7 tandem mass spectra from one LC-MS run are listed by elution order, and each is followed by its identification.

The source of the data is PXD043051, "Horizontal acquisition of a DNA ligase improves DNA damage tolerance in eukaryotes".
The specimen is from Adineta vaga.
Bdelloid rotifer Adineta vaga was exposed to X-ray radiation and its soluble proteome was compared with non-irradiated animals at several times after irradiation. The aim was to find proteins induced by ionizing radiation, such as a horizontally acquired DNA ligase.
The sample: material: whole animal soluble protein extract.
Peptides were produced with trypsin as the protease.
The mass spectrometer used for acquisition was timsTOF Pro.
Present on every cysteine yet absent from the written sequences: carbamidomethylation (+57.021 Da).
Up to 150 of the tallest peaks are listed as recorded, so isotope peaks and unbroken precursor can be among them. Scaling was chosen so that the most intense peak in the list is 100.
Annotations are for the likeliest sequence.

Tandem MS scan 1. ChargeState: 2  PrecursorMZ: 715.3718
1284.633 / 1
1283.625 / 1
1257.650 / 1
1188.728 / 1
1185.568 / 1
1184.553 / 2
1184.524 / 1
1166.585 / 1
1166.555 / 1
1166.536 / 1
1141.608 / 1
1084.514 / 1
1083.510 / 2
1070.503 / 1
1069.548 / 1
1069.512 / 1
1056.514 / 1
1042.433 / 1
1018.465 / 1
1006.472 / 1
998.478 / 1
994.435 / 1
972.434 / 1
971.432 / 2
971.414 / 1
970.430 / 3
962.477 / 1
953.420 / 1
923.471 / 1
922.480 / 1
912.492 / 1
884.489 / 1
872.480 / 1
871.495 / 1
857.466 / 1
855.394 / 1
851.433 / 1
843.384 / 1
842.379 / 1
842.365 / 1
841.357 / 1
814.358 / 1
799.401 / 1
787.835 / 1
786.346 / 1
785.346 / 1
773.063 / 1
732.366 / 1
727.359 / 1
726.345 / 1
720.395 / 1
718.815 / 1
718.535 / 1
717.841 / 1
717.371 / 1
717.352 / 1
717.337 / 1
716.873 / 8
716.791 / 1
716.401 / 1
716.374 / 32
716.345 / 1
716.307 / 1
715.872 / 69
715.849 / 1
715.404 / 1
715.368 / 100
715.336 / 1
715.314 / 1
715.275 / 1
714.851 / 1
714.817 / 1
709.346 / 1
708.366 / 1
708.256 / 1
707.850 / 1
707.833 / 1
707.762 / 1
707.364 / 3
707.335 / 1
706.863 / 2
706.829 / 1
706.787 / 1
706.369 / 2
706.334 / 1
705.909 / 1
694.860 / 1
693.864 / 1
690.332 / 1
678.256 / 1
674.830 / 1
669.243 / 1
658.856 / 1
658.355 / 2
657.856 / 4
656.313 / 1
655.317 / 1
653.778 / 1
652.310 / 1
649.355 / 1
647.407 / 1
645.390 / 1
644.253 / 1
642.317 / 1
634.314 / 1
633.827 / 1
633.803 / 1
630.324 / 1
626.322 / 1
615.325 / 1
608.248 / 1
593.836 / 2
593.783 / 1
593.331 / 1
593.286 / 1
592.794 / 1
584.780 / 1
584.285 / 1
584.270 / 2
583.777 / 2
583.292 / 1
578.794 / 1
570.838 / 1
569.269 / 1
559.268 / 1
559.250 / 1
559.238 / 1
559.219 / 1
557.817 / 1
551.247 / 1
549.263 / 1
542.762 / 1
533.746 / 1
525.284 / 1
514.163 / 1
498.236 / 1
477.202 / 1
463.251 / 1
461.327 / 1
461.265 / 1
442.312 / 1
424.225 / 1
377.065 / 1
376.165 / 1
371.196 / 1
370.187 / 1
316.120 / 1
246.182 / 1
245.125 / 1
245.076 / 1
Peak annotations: y2 at 246.182, y6 at 645.390, y8 at 871.495, y10²⁺ at 557.817, y11²⁺ at 593.331, y12²⁺ at 657.856, b2 at 245.076, b3 at 316.120, b5 at 559.250, b7 at 785.346, b8 at 842.379, b9 at 970.430, b10 at 1083.510, b11 at 1184.553, b12 at 1283.625, b12²⁺ at 642.317, b9-NH3²⁺ at 477.202, b10-NH3²⁺ at 533.746, b11-H2O at 1166.536, b11-H2O²⁺ at 583.777, b11-NH3²⁺ at 584.270, b12-NH3²⁺ at 633.803, precursor-H2O²⁺ at 706.369, precursor-NH3²⁺ at 706.863, precursor²⁺ at 715.368, y12²⁺ M+1 at 658.355, y12²⁺ M+2 at 658.856, precursor-NH3²⁺ M+1 at 707.364, precursor²⁺ M+1 at 715.872, precursor²⁺ M+2 at 716.374, precursor²⁺ M+3 at 716.873, b9 M+1 at 971.432, b9 M+2 at 972.434, b10 M+1 at 1084.514, b12 M+1 at 1284.633
Peptide candidates: {"DEASRPEGQLTVK": "almost certain"}
Order not shown by the fragments: S4-R5, P6-E7

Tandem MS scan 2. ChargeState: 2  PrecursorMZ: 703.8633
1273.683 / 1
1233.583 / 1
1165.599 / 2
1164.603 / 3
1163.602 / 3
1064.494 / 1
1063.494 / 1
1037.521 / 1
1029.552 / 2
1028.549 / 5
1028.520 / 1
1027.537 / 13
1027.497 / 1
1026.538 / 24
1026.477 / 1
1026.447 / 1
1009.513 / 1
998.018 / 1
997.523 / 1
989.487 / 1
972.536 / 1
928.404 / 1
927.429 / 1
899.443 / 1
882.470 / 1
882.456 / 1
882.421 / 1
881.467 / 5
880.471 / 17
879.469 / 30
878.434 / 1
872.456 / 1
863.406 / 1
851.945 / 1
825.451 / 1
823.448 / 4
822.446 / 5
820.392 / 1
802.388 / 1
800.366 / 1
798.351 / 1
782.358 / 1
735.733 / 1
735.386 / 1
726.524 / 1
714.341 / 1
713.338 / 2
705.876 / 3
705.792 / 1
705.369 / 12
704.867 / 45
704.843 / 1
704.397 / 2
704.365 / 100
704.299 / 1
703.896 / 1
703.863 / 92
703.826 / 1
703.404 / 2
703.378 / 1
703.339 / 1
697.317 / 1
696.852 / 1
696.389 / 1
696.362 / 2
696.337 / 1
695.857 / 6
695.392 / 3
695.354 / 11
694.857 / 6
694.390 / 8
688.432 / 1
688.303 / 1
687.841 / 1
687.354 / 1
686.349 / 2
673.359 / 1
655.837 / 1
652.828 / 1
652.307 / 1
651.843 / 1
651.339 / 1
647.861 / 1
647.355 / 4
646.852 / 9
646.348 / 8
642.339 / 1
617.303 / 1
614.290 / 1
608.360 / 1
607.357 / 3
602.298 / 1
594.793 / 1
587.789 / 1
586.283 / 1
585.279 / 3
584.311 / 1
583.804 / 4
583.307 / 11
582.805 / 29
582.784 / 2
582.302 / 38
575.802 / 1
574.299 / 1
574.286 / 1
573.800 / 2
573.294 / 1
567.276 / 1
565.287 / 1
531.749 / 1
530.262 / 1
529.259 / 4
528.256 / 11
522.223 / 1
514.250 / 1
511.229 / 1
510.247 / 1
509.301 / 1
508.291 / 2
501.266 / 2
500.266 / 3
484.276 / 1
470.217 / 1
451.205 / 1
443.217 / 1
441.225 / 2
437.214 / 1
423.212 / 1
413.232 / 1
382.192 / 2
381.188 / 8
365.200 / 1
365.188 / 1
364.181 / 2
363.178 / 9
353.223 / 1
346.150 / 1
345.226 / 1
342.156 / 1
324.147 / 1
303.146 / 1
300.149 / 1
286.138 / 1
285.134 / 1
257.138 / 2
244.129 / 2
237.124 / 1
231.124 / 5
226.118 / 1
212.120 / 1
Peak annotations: y3 at 345.226, y4 at 508.291, y5 at 607.357, y6 at 694.390, y7 at 822.446, y8 at 879.469, y9 at 1026.538, y10 at 1163.602, y10²⁺ at 582.302, y11²⁺ at 646.348, b2 at 244.129, b3 at 381.188, b4 at 528.256, b5 at 585.279, b6 at 713.338, b7 at 800.366, b8 at 899.443, b9²⁺ at 531.749, b10²⁺ at 567.276, y9-NH3 at 1009.513, y10-H2O²⁺ at 573.294, y11-H2O at 1273.683, b2-H2O at 226.118, b3-H2O at 363.178, b4-H2O at 510.247, b4-NH3 at 511.229, b7-H2O at 782.358, b8-NH3 at 882.421, a4 at 500.266, precursor-H2O²⁺ at 694.857, precursor-NH3²⁺ at 695.354, precursor²⁺ at 703.863, HF-CO internal at 257.138, HF internal at 285.134, HFG internal at 342.156, KHF internal at 413.232, HFGQ internal at 470.217, b3-H2O M+1 at 364.181, b3-H2O M+2 at 365.188, b3 M+1 at 382.192, b4 M+1 at 529.259, b4 M+2 at 530.262, y10²⁺ M+1 at 582.805, y10²⁺ M+2 at 583.307, y10²⁺ M+3 at 583.804, b5 M+1 at 586.283, y5 M+1 at 608.360, y11²⁺ M+1 at 646.852, y11²⁺ M+2 at 647.355, y11²⁺ M+3 at 647.861, y6 M+1 at 695.392, precursor-NH3²⁺ M+1 at 695.857, precursor-NH3²⁺ M+2 at 696.362, precursor²⁺ M+1 at 704.365, precursor²⁺ M+2 at 704.867, precursor²⁺ M+3 at 705.369, b6 M+1 at 714.341, y7 M+1 at 823.448, y8 M+1 at 880.471, y8 M+2 at 881.467, y8 M+3 at 882.470, y9 M+1 at 1027.537, y9 M+2 at 1028.549, y9 M+3 at 1029.552, y10 M+1 at 1164.603, y10 M+2 at 1165.599
Peptide candidates: {"DKHFGQSVYAVR": "almost certain"}
Order not shown by the fragments: V11-R12

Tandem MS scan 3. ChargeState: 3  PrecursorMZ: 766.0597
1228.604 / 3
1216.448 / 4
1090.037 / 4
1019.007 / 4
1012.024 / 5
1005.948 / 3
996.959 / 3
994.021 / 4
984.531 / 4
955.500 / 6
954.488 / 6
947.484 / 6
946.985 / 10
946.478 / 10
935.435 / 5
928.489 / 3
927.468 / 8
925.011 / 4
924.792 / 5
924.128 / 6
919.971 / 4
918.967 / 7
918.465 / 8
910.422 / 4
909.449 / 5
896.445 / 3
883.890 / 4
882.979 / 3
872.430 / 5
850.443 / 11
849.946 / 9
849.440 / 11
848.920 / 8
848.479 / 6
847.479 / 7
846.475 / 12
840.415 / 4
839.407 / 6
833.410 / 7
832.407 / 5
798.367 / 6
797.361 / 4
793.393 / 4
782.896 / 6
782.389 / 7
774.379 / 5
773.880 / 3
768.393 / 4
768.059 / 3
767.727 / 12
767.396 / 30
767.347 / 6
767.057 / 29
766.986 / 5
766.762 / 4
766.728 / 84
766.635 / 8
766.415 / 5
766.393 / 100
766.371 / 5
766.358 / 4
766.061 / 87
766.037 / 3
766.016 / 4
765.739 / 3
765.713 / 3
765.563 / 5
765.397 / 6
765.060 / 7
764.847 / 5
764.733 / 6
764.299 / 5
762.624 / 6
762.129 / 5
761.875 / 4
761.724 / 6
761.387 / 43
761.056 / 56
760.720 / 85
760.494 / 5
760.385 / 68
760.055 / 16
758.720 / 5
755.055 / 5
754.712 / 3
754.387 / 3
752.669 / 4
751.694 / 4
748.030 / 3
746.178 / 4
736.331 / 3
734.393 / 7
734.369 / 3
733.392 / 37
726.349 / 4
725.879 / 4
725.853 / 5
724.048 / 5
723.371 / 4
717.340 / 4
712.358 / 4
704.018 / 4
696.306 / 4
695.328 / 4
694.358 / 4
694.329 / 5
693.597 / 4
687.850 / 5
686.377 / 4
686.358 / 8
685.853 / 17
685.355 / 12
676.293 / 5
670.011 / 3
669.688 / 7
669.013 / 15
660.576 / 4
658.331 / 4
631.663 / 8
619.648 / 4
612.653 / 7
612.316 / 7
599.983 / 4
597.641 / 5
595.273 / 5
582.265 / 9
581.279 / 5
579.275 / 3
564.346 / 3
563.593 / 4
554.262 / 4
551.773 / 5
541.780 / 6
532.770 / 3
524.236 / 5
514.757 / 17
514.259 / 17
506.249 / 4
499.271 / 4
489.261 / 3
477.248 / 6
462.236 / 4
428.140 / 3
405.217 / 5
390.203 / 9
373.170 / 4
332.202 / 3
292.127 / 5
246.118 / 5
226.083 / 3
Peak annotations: y3 at 390.203, y4 at 489.261, y6 at 733.392, y7 at 846.475, y12²⁺ at 685.355, y16²⁺ at 849.440, y18²⁺ at 946.478, y19³⁺ at 669.013, y20³⁺ at 723.371, b2 at 292.127, b3 at 405.217, b4 at 462.236, b9 at 927.468, b14²⁺ at 725.853, b15²⁺ at 782.389, y3-NH3 at 373.170, y19-H2O²⁺ at 994.021, b5-H2O at 581.279, b5-NH3 at 582.265, b7-NH3 at 696.306, b8-NH3 at 797.361, b9-H2O at 909.449, b11-NH3²⁺ at 532.770, b14-NH3²⁺ at 717.340, b15-NH3²⁺ at 773.880, b16-NH3²⁺ at 839.407, precursor-H2O³⁺ at 760.055, precursor-NH3³⁺ at 760.385, precursor³⁺ at 766.061, y12²⁺ M+1 at 685.853, y12²⁺ M+2 at 686.358, b14²⁺ M+1 at 726.349, y6 M+1 at 734.393, precursor-NH3³⁺ M+1 at 760.720, precursor-NH3³⁺ M+2 at 761.056, precursor-NH3³⁺ M+3 at 761.387, precursor³⁺ M+1 at 766.393, precursor³⁺ M+2 at 766.728, precursor³⁺ M+3 at 767.057, b15-NH3²⁺ M+1 at 774.379, b15²⁺ M+1 at 782.896, y7 M+1 at 847.479, y7 M+2 at 848.479, y16²⁺ M+1 at 849.946, y16²⁺ M+2 at 850.443, y18²⁺ M+1 at 946.985, y18²⁺ M+2 at 947.484
Peptide candidates: {"QYIGHGGTLPGMTHLMLVNEK": "highly likely"}
Order not shown by the fragments: G6-L9, P10-H14, M16-L17, N19-K21

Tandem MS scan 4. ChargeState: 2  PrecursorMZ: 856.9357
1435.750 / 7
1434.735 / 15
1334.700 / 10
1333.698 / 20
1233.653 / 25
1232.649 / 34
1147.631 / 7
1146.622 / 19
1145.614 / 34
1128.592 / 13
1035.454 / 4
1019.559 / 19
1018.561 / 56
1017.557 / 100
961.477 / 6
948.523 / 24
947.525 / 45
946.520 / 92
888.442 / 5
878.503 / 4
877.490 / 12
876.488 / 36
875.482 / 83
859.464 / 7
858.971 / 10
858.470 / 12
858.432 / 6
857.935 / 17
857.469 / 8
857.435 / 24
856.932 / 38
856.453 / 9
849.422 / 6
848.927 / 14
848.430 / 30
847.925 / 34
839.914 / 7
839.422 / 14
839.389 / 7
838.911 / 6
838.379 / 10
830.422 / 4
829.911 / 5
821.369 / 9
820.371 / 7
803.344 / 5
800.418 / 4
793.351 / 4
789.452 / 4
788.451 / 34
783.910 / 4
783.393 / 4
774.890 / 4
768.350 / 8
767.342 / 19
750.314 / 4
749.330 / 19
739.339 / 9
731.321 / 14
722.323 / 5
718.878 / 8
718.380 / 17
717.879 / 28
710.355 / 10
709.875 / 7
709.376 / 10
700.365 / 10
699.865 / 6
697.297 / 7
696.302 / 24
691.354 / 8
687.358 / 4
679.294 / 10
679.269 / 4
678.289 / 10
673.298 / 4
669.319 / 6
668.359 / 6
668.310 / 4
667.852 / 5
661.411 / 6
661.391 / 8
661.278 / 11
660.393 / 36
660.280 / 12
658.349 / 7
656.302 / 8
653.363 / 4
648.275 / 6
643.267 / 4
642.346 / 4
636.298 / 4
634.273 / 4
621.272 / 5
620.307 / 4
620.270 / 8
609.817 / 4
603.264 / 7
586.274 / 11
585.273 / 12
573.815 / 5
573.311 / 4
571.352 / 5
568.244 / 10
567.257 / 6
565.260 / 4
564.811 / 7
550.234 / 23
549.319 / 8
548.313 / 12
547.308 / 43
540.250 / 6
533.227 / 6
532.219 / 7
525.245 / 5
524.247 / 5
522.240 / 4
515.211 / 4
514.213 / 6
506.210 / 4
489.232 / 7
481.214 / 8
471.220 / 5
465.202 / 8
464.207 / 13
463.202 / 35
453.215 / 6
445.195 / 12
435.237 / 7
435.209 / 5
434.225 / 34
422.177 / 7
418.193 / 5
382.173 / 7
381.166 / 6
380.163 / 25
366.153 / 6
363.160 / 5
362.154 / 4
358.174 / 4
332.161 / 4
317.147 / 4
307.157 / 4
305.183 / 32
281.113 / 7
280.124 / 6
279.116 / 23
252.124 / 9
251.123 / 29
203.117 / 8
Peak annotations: y3 at 305.183, y4 at 434.225, y5 at 547.308, y6 at 660.393, y7 at 788.451, y8 at 875.482, y9 at 946.520, y10 at 1017.557, y11 at 1145.614, y11²⁺ at 573.311, y12 at 1232.649, y13 at 1333.698, y14 at 1434.735, y14²⁺ at 717.879, y15²⁺ at 783.393, b2 at 279.116, b3 at 380.163, b4 at 481.214, b5 at 568.244, b6 at 696.302, b7 at 767.342, b8 at 838.379, y11-NH3 at 1128.592, y13-H2O²⁺ at 658.349, y15-NH3²⁺ at 774.890, b3-H2O at 362.154, b4-H2O at 463.202, b5-H2O at 550.234, b6-H2O at 678.289, b6-NH3 at 679.269, b7-H2O at 749.330, b7-NH3 at 750.314, b8-H2O at 820.371, b10-H2O at 1035.454, a2 at 251.123, a4 at 453.215, a5 at 540.250, a6 at 668.310, precursor-H2O²⁺ at 847.925, precursor²⁺ at 856.932, TSQ internal at 317.147, SQAA internal at 358.174, TTSQ internal at 418.193, a2 M+1 at 252.124, b3 M+1 at 381.166, b4-H2O M+1 at 464.207, y5 M+1 at 548.313, y5 M+2 at 549.319, y11²⁺ M+1 at 573.815, y6 M+1 at 661.391, y14²⁺ M+1 at 718.380, y14²⁺ M+2 at 718.878, b7 M+1 at 768.350, y7 M+1 at 789.452, b8 M+1 at 839.389, precursor-H2O²⁺ M+1 at 848.430, precursor-H2O²⁺ M+2 at 848.927, precursor-H2O²⁺ M+3 at 849.422, precursor²⁺ M+1 at 857.435, precursor²⁺ M+2 at 857.935, precursor²⁺ M+3 at 858.432, y8 M+1 at 876.488, y8 M+2 at 877.490, y9 M+1 at 947.525, y9 M+2 at 948.523, y10 M+1 at 1018.561, y10 M+2 at 1019.559, y11 M+1 at 1146.622, y11 M+2 at 1147.631, y12 M+1 at 1233.653, y13 M+1 at 1334.700, y14 M+1 at 1435.750
Peptide candidates: {"FMTTSQAASQILESAK": "almost certain"}
Order not shown by the fragments: S14-K16

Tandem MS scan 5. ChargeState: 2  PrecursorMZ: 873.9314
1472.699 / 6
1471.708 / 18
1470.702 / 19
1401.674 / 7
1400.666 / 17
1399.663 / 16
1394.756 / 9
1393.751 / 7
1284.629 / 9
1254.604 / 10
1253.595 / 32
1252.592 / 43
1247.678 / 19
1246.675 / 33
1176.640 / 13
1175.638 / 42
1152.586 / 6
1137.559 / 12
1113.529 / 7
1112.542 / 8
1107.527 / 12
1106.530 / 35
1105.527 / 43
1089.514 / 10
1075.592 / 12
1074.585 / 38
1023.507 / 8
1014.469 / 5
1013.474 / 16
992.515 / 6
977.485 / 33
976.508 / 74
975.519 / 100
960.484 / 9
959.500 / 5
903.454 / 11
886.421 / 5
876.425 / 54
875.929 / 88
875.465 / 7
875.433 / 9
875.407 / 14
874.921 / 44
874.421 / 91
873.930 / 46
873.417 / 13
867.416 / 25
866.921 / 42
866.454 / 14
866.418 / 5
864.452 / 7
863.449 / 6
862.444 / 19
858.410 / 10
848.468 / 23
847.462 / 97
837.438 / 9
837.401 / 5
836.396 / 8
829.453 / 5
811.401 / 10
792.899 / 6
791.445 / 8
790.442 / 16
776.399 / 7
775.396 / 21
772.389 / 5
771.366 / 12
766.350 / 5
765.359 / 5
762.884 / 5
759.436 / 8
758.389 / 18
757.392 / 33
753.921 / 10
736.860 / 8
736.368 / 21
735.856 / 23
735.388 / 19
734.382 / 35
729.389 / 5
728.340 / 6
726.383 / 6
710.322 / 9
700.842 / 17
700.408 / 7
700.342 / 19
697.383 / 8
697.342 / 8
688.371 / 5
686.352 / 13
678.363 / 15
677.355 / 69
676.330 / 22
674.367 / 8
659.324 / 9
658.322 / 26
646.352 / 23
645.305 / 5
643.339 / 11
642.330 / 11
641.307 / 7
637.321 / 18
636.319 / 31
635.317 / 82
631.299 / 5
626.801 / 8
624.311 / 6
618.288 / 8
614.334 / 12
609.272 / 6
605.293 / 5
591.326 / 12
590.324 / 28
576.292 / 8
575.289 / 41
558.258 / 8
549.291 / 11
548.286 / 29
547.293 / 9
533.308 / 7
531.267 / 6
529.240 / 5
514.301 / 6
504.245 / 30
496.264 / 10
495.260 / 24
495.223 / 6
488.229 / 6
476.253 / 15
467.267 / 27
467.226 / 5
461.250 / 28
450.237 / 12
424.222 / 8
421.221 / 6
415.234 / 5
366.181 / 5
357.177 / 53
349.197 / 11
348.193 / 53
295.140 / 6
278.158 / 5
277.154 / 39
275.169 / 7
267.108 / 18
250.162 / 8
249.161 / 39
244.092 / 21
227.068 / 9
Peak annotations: y2 at 275.169, y3 at 461.250, y4 at 548.286, y5 at 635.317, y6 at 734.382, y7 at 862.444, y9 at 1105.527, y10 at 1252.592, y10²⁺ at 626.801, y11 at 1399.663, y11²⁺ at 700.342, y12 at 1470.702, y12²⁺ at 735.856, b2 at 277.154, b3 at 348.193, b4 at 495.260, b5 at 642.330, b6 at 771.366, b8 at 1013.474, b9 at 1112.542, y5-NH3 at 618.288, b5-H2O at 624.311, a2 at 249.161, a4 at 467.267, a5 at 614.334, precursor²⁺ at 873.930, AFF internal at 366.181, AFFE internal at 495.223, a2 M+1 at 250.162, b2 M+1 at 278.158, b3 M+1 at 349.197, b4 M+1 at 496.264, y4 M+1 at 549.291, y5 M+1 at 636.319, y5 M+2 at 637.321, y11²⁺ M+1 at 700.842, y6 M+1 at 735.388, y7 M+1 at 863.449, b8 M+1 at 1014.469, y9 M+1 at 1106.530, y9 M+2 at 1107.527, y10 M+1 at 1253.595, y10 M+2 at 1254.604, y11 M+1 at 1400.666, y11 M+2 at 1401.674, y12 M+1 at 1471.708, y12 M+2 at 1472.699
Peptide candidates: {"YIAFFENQVSSWQK": "almost certain"}
Order not shown by the fragments: Y1-I2, Q13-K14

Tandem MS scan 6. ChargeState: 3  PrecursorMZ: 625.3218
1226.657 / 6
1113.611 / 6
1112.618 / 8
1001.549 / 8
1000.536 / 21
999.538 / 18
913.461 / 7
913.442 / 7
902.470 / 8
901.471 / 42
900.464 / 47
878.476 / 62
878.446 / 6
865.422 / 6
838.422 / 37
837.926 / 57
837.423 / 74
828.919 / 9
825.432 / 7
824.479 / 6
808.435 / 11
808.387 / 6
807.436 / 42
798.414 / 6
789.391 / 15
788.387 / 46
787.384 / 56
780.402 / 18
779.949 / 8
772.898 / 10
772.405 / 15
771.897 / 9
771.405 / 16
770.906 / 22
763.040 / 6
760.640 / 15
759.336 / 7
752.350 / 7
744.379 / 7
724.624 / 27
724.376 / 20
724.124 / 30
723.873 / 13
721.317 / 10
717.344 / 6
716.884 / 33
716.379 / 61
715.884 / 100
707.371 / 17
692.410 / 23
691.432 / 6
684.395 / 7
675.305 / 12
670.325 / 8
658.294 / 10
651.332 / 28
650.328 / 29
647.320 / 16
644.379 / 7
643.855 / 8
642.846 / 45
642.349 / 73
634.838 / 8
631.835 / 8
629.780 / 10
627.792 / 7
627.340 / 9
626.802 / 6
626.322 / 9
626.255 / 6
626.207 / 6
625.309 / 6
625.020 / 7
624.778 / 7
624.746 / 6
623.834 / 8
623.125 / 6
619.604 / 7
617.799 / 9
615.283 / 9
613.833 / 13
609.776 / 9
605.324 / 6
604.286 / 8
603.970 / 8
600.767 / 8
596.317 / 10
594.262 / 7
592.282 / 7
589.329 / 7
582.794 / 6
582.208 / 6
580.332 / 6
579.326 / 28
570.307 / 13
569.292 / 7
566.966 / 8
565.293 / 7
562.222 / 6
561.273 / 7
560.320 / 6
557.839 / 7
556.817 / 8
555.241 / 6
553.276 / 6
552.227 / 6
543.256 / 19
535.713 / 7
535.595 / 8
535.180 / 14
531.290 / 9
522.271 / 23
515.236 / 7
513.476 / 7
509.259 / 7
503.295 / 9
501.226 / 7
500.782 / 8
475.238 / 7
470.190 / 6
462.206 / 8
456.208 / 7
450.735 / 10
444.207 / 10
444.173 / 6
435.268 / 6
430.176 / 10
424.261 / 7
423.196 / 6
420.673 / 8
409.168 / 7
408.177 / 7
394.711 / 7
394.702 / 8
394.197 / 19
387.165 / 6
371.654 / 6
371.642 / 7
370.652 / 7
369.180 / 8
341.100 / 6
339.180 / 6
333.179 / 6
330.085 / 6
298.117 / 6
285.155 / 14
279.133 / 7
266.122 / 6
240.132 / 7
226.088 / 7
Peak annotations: y4 at 522.271, y5 at 650.328, y6 at 787.384, y6²⁺ at 394.197, y7 at 900.464, y7²⁺ at 450.735, y8 at 999.538, y9 at 1112.618, y9²⁺ at 556.817, y10 at 1226.657, y10²⁺ at 613.833, y11²⁺ at 642.349, y12²⁺ at 715.884, y14²⁺ at 837.423, y15³⁺ at 596.317, b4 at 444.207, y10-NH3²⁺ at 605.324, y12-NH3²⁺ at 707.371, y13-H2O²⁺ at 770.906, y14-NH3²⁺ at 828.919, GNL internal at 285.155, y6²⁺ M+1 at 394.702, y11²⁺ M+1 at 642.846, y12²⁺ M+1 at 716.379, y12²⁺ M+2 at 716.884, y13-H2O²⁺ M+1 at 771.405, y6 M+1 at 788.387, y6 M+2 at 789.391, y14²⁺ M+1 at 837.926, y14²⁺ M+2 at 838.422, y7 M+1 at 901.471, y7 M+2 at 902.470, y8 M+1 at 1000.536, y9 M+1 at 1113.611
Peptide candidates: {"SLDQFGNLVLHQAFER": "almost certain"}
Order not shown by the fragments: D3-Q4, A13-R16

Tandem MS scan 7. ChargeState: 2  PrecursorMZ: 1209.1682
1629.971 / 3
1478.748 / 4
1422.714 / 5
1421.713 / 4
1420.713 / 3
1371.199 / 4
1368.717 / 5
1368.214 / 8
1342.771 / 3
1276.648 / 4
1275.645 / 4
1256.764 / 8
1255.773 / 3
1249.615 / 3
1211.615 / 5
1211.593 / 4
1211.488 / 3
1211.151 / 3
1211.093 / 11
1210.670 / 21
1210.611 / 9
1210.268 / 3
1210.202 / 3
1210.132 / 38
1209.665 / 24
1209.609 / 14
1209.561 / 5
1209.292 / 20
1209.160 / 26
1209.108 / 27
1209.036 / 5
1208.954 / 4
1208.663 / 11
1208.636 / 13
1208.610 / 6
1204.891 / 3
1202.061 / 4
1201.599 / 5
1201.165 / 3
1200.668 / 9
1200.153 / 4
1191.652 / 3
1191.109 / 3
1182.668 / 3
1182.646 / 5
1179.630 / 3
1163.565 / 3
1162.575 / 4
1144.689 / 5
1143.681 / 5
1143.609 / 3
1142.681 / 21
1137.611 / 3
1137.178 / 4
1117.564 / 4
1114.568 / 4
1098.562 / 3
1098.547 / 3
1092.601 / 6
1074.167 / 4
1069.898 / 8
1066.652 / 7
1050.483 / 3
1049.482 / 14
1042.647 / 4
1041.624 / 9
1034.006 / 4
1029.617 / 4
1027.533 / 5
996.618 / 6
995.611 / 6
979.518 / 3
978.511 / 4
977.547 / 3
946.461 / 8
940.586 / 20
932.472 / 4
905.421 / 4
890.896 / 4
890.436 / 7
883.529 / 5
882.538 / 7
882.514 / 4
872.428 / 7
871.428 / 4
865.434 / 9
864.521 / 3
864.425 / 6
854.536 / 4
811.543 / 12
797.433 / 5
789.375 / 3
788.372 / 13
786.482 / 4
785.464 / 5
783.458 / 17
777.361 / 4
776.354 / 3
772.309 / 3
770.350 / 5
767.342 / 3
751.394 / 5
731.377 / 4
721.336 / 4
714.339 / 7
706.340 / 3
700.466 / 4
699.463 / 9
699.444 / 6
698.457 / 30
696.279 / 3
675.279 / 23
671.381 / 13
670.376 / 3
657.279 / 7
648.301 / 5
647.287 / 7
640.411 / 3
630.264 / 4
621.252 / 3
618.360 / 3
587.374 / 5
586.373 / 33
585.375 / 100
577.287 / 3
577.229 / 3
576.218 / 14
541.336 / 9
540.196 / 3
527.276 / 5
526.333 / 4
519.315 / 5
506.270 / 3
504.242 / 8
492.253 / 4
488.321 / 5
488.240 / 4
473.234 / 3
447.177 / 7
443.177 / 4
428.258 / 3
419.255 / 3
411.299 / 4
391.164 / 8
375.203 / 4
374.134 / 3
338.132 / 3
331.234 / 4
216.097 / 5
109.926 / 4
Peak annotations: y4 at 488.321, y5 at 585.375, y6 at 698.457, y7 at 811.543, y8 at 940.586, y9 at 1041.624, y10 at 1142.681, y11 at 1255.773, y14 at 1629.971, b4 at 447.177, b5 at 576.218, b6 at 675.279, b7 at 788.372, b9 at 1049.482, b10 at 1162.575, b11 at 1275.645, b6-H2O at 657.279, a6 at 647.287, precursor-H2O²⁺ at 1200.153, precursor²⁺ at 1209.160, INF internal at 375.203, y5 M+1 at 586.373, y5 M+2 at 587.374, y6 M+1 at 699.463, y6 M+2 at 700.466, b7 M+1 at 789.375, b9 M+1 at 1050.483, y10 M+1 at 1143.681, y10 M+2 at 1144.689, b11 M+1 at 1276.648
Peptide candidates: {"TDETEVINFLLTTEIIPLSLR": "almost certain"}
Order not shown by the fragments: T1-T4, N8-F9, L18-R21